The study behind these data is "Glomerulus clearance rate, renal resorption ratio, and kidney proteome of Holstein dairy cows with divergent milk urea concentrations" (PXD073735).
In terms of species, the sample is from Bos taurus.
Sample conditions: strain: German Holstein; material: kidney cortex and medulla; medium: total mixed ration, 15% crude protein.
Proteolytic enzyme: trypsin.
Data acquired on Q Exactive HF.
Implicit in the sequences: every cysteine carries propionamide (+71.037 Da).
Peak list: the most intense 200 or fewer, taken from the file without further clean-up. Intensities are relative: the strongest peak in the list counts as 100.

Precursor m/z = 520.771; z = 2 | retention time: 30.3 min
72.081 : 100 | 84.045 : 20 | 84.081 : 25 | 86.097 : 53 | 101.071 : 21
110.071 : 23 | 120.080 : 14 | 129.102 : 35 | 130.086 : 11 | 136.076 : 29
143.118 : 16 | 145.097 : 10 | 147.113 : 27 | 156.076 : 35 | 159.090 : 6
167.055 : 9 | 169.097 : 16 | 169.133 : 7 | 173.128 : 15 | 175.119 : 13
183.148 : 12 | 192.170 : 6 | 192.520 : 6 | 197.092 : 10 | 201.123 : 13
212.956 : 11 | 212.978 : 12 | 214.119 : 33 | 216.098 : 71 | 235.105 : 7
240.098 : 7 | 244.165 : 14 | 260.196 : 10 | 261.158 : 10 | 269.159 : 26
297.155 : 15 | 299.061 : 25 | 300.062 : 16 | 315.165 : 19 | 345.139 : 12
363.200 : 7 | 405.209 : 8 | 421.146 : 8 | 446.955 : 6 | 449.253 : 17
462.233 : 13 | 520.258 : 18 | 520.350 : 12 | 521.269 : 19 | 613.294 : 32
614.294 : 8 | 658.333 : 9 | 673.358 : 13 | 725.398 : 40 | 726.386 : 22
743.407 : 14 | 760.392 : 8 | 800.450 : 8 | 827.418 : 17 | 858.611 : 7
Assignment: VNTLSQELH (0.99)
Molecular formula: C44H73N13O16 | Matched intensity: 42% | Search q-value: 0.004
Peak identities: Imm-V at 72.081, Imm-L/I at 86.097, y1 at 156.076, b2 at 214.119, y5 at 613.294, y2 at 269.159, Imm-H at 110.071, y6 at 726.386, Imm-Q at 101.071, Imm-E-H2O at 84.045, b3 at 315.165, y7 at 827.418, b3-H2O at 297.155, y8-H2O^2 at 462.233, int(SQE) at 345.139, b2-NH3 at 197.092, y7-H2O^2 at 405.209, y5 isotope at 614.294